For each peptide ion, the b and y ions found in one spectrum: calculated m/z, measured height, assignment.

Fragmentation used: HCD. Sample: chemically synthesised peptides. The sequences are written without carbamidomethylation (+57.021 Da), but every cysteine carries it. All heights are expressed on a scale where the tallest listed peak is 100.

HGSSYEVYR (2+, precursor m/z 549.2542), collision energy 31
960.442   100 y8
903.421   42 y7
816.389   15 y6
760.326   12 b7
729.357   5 y5
661.258   5 b6
437.251   10 y3
338.182   6 y2
282.120   8 b3
195.088   61 b2
175.119   33 y1

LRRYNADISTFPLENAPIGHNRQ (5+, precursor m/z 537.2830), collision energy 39
1135.560   4 y10
1006.518   5 y9
892.475   7 y8
821.438   44 y7
724.385   11 y6
673.352   2 y12++
669.352   8 b11++
624.826   3 y11++
611.301   44 y5
595.817   17 b10++
568.284   4 y10++
554.279   10 y4
545.294   16 b9++
503.762   2 y9++
501.778   9 b8++
446.741   20 y8++
445.236   100 b7++
417.220   12 y3
411.222   22 y7++
387.722   3 b6++
362.696   3 y6++
352.204   4 b5++
306.154   5 y5++
303.178   4 y2
277.643   4 y4++
213.650   2 b3++
147.076   4 y1

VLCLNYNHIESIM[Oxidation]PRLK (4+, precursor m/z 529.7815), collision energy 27
989.545   5 y8
952.479   2 y15++
872.464   13 y14++
860.502   4 y7
815.922   37 y13++
763.381   4 b6
758.901   13 y12++
677.369   13 y11++
673.017   15 y16+++
660.386   6 y5
657.338   2 b16+++
635.322   100 y15+++
620.348   4 y10++
581.979   41 y14+++
544.284   9 y13+++
513.351   13 y4
506.270   2 y12+++
486.274   2 b4
451.915   1 y11+++
430.755   4 y7++
373.190   7 b3
213.160   22 b2
147.113   4 y1

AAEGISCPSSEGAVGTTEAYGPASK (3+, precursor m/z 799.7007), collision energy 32
1081.516   57 y11
1063.489   50 y22++
1024.495   19 y10
923.447   35 y9
822.399   29 y8
693.357   67 y7
689.292   27 b7
622.320   63 y6
459.256   100 y5
442.230   17 b5
402.235   59 y4
329.146   54 b4
272.124   17 b3
234.145   25 y2
143.081   60 b2

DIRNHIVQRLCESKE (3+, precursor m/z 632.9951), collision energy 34
1148.573   11 y9
1049.504   10 y8
875.462   30 b14++
848.474   7 b7
811.415   57 b13++
767.899   73 b12++
749.405   9 b6
703.378   16 b11++
636.321   88 b5
623.362   10 b10++
566.820   22 b9++
499.262   8 b4
424.741   8 b7++
385.219   10 b3
375.206   14 b6++
363.187   16 y3
318.664   54 b5++
276.155   36 y2
229.118   17 b2
148.060   100 y1

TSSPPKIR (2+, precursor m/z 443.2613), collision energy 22
784.468   5 y7
711.404   3 b7
697.436   39 y6
610.404   68 y5
513.351   22 y4
392.737   21 y7++
349.221   100 y6++
305.705   99 y5++
288.203   1 y2
276.119   3 b3
189.087   18 b2
175.119   4 y1

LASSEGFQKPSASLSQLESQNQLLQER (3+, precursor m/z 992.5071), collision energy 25
1860.934   6 b18
1731.891   4 b17
1618.807   8 b16
1572.798   11 y13
1490.749   12 b15
1485.766   7 y12
1403.717   18 b14
1396.197   8 y25++
1357.707   32 y11
1352.680   5 y24++
1309.164   4 y23++
1290.632   10 b13
1272.651   10 b24++
1244.643   98 y22++
1244.623   98 y10
1216.132   16 y21++
1216.109   16 b23++
1203.600   12 b12
1159.567   15 b22++
1142.598   4 y20++
1132.563   6 b11
1115.580   97 y9
1095.537   6 b21++
1078.569   10 y19++
1038.516   3 b20++
1028.548   28 y8
1014.521   15 y18++
974.487   6 b19++
948.479   25 b9
930.971   17 b18++
922.479   8 y16++
900.490   60 y7
866.449   33 b17++
820.384   20 b8
809.907   31 b16++
786.902   8 y13++
786.447   33 y6
745.878   14 b15++
743.386   7 y12++
702.362   9 b14++
692.325   10 b7
679.357   13 y11++
658.388   50 y5
645.820   8 b13++
622.815   6 y10++
558.294   10 y9++
545.304   78 y4
514.778   3 y8++
488.235   11 b5
432.220   100 y3
359.193   3 b4
304.162   49 y2
272.160   8 b3
185.128   17 b2
175.119   24 y1

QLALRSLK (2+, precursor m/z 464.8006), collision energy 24
800.535   12 y7
782.488   21 b7
687.451   100 y6
616.414   18 y5
582.372   1 b5
503.330   10 y4
400.771   7 y7++
391.748   24 b7++
347.229   4 y3
344.229   6 y6++
313.187   7 b3
308.711   1 y5++
260.197   3 y2
242.150   20 b2
147.113   27 y1

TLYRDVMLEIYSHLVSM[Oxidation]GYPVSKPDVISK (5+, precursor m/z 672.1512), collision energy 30
1121.566   19 b9
1069.625   46 y10
1063.026   13 b18++
1062.046   5 y19++
992.523   17 b8
980.514   5 y18++
972.572   7 y9
936.998   5 y17++
917.482   9 b15++
879.439   73 b7
873.504   22 y8
870.450   5 y23+++
868.469   14 y16++
867.948   8 b14++
826.770   20 y22+++
811.927   15 y15++
811.406   8 b13++
789.075   40 y21+++
762.392   23 y14++
748.399   53 b6
746.061   32 y20+++
718.876   5 y13++
709.020   35 b18+++
708.366   38 y19+++
658.377   28 y6
654.012   15 y18+++
649.330   12 b5
645.359   14 y12++
625.001   10 y17+++
616.848   3 y11++
561.287   10 b9++
535.316   100 y10++
508.597   2 y14+++
496.765   9 b8++
486.790   2 y9++
479.587   2 y13+++
446.297   7 y4
440.223   9 b7++
437.256   5 y8++
374.703   12 b6++
357.213   14 y10+++
347.229   4 y3
325.169   4 b5++
234.145   22 y2
215.139   43 b2
147.113   14 y1

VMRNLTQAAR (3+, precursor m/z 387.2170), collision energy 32
773.426   5 y7
715.392   3 b6
614.344   19 b5
546.299   16 y5
530.788   39 y9++
501.260   31 b4
465.267   12 y8++
445.252   50 y4
387.217   31 b3
387.217   31 y7++
317.193   34 y3
246.156   12 y2
175.119   100 y1

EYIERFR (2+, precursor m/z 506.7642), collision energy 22
838.409   16 b6
720.415   7 y5
691.341   9 b5
607.331   8 y4
535.240   7 b4
478.288   21 y3
442.243   100 y6++
360.711   12 y5++
322.187   15 y2
304.169   5 y4++
293.113   16 b2
175.119   48 y1

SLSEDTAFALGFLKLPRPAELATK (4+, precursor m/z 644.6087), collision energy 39
1540.921   22 y14
1483.900   5 y13
1336.831   20 y12
1223.747   48 y11
1095.652   56 y10
1022.601   5 y19++
982.568   99 y9
972.077   12 y18++
936.559   40 y17++
863.025   48 y16++
827.506   47 y15++
770.964   62 y14++
742.453   16 y13++
729.414   20 y7
704.310   5 b7
668.919   25 y12++
648.387   5 y18+++
624.708   6 y17+++
612.377   26 y11++
575.686   6 y16+++
552.007   5 y15+++
548.330   9 y10++
514.312   6 y14+++
491.788   6 y9++
432.282   20 y4
319.198   28 y3
288.155   7 b3
248.160   53 y2
201.123   100 b2
147.113   54 y1